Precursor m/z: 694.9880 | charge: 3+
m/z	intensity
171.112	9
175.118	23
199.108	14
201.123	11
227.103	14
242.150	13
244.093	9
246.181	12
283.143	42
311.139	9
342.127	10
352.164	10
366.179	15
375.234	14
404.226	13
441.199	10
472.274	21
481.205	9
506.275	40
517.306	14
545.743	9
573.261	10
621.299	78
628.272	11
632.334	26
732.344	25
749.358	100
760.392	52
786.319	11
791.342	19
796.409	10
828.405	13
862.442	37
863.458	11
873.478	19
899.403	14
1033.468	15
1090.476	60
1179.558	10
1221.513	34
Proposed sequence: YFDVHELEGMLQDMSIR
Assignment confidence: 99%
Theoretical neutral mass: 2081.9550 Da
Precursor mass error: -6.2 ppm
Matched intensity: 65%
Backbone bonds with an ion: 11 of 16
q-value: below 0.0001
Neutral mass: 2081.942 Da
Annotated peaks: 175.118 y1, 201.123 SI internal, 242.150 LQ internal, 244.093 QD internal, 283.143 a2, 311.139 b2, 366.179 y6-H2O^2, 375.234 y3, 481.205 DVHE internal, 506.275 y4, 545.743 b9^2, 621.299 y5, 732.344 y6-NH3, 749.358 y6, 791.342 b6, 862.442 y7, 1033.468 b8, 1090.476 b9, 1179.558 y10, 1221.513 b10

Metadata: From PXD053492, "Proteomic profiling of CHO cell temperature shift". Source species: Cricetulus griseus. The protein sample was treated with trypsin for digestion. MS2 spectra: HCD, acquired on Orbitrap Eclipse.